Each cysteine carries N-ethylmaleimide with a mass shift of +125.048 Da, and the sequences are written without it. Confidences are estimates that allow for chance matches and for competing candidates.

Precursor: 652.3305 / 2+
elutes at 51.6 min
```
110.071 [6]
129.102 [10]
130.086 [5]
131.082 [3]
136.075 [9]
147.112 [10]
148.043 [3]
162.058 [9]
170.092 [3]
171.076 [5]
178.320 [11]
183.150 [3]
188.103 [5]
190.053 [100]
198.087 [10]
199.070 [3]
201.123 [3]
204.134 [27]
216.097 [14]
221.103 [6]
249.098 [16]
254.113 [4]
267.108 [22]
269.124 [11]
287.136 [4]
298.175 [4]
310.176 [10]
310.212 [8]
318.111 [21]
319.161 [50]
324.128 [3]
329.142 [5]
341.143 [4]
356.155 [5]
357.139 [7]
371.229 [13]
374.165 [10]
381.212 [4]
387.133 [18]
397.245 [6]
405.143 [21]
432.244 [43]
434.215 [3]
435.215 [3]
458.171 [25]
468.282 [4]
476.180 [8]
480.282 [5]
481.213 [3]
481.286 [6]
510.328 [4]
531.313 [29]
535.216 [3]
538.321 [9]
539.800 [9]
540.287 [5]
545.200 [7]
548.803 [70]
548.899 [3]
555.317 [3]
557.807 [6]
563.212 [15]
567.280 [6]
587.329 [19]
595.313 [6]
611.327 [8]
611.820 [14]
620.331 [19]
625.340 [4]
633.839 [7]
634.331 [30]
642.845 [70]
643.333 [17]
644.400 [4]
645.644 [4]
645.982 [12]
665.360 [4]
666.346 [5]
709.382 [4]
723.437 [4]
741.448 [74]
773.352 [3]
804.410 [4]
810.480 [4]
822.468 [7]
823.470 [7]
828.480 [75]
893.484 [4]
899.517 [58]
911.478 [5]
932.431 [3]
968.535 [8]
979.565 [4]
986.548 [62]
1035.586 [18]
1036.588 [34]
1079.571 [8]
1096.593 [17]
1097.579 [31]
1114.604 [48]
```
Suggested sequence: (ac)-M(ox)QSASPIVIDGK
Confidence in the match: very strong
Alternative assignments: none
Mods: acetylation on the N-terminus and oxidation on M1
Elemental formula: C55H94N14O20S
Monoisotopic mass: 1302.6490 Da
Cleavages seen: 11 of 11
Observed mass: 1302.646 Da
Residues whose order the peaks leave open: none
Peaks accounted for: y1-H2O+ = 129.102, y1-NH3+ = 130.086, y1+ = 147.112, a1+ = 162.058, int(QS-CO) = 188.103, b1+ = 190.053, int(QS-H2O) = 198.087, y2+ = 204.134, int(QS) = 216.097, b2-CH4SO+ = 254.113, int(QSA-H2O) = 269.124, int(QSA) = 287.136, int(SPI) = 298.175, int(PIV) = 310.212, b2+ = 318.111, y3+ = 319.161, b3-CH4SO+ = 341.143, y7++ = 371.229, int(QSAS) = 374.165, b3-H2O+ = 387.133, int(SPIV) = 397.245, b3+ = 405.143, y4+ = 432.244, b4-H2O+ = 458.171, b4+ = 476.180, y5+ = 531.313, a5+ = 535.216, int(PIVID) = 538.321, b5-H2O+ = 545.200, y11-H2O++ = 548.803, y11++ = 557.807, b5+ = 563.212, p-CH4SO++ = 620.331, y6+ = 644.400, y7-H2O+ = 723.437, y7+ = 741.448, b7+ = 773.352, y8+ = 828.480, y9+ = 899.517, y10-H2O+ = 968.535, y10+ = 986.548, y11-H2O+ = 1096.593, y11-NH3+ = 1097.579, y11+ = 1114.604

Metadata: The study's record names Yarrowia lipolytica and Rhodotorula toruloides. Experimental condition: strain: IFO0880; material: cells; method: label-free data-dependent acquisition, Orbitrap Fusion Lumos. Proteins were digested with trypsin. Fragmentation | HCD.